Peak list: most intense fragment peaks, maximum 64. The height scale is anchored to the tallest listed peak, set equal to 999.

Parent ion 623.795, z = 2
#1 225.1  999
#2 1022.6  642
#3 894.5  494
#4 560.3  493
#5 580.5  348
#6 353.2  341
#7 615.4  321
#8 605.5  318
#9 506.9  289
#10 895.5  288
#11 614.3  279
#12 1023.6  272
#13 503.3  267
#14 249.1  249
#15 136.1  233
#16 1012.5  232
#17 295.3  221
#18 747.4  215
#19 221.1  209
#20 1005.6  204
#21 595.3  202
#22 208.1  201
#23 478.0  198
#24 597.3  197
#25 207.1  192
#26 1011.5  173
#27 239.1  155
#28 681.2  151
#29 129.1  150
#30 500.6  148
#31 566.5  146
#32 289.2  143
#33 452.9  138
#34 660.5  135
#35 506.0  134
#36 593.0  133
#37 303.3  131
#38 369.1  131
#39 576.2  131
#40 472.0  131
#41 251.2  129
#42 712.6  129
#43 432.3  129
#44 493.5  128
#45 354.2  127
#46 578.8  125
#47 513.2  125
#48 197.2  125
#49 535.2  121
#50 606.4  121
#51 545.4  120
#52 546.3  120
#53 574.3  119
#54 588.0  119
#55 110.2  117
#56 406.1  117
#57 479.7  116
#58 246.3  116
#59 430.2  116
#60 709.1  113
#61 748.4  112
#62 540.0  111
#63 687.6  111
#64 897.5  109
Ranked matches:
1. SHQFSDLEQR [99%]
Formula: C52H79N17O19 | Bonds covered: 8 of 9
Peaks accounted for: {"303.3": "y2", "432.3": "y3", "545.4": "y4", "660.5": "y5", "747.4": "y6", "894.5": "y7", "1022.6": "y8", "580.5": "y9^2+", "225.1": "b2", "353.2": "b3", "207.1": "b2-H2O", "197.2": "a2", "110.2": "imm(H)", "748.4": "y6 isotope", "895.5": "y7 isotope", "1023.6": "y8 isotope"}

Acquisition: Proteolytic enzyme: trypsin. The fragmentation method was HCD, and the measurements were made on Orbitrap Fusion. Fragment masses are of low resolution, good to about 0.5 m/z.